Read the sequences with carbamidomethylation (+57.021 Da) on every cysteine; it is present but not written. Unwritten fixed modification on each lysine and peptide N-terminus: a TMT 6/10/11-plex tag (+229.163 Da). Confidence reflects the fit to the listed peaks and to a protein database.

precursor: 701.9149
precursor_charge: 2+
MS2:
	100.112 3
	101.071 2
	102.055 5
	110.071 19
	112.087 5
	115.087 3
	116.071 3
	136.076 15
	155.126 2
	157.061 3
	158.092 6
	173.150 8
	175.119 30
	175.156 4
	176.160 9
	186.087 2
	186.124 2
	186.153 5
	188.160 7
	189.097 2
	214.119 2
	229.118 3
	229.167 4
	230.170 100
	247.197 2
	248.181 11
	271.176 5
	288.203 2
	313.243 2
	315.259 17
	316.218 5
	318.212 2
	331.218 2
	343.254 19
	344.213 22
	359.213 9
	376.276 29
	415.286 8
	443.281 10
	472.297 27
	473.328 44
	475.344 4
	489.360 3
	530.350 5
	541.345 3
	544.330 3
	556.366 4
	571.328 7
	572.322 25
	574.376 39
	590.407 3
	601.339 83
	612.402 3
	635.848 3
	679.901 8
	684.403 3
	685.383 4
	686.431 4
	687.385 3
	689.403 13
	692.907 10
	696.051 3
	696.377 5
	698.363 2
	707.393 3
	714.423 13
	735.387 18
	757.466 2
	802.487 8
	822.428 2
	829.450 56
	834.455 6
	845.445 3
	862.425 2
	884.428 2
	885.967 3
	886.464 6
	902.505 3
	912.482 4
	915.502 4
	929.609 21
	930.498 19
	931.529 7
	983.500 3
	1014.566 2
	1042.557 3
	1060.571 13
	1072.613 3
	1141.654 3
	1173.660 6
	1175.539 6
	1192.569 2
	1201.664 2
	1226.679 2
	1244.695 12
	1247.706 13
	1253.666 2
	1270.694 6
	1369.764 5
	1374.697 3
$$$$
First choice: IEEIDTPK (confident, 99%)
PTMs: only the fixed ones | Molecular formula: C57[13C]8H109N11[15N]2O20 | Cleavages seen: 7 of 7 | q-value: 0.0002 | Residues the ladder does not order: none
Ions assigned: immonium E = 102.06, internal ID = 229.12, tag ion = 230.17, a1 = 315.26, b1 = 343.25, y1 = 376.28, b2 = 472.30, y2 = 473.33, y3-H2O = 556.37, y3 = 574.38, b3 = 601.34, a4 = 686.43, y4 = 689.40, precursor-H2O 2+ = 692.91, b4 = 714.42, y5 = 802.49, b5 = 829.45, a6 = 902.51, b6-H2O = 912.48, b6 = 930.50, y6 = 931.53, y7-H2O = 1042.56, y7 = 1060.57

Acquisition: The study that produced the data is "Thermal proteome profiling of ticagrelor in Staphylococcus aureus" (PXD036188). The sample material stems from Staphylococcus aureus. The proteins had been digested by trypsin. The mass spectrometer was Q Exactive.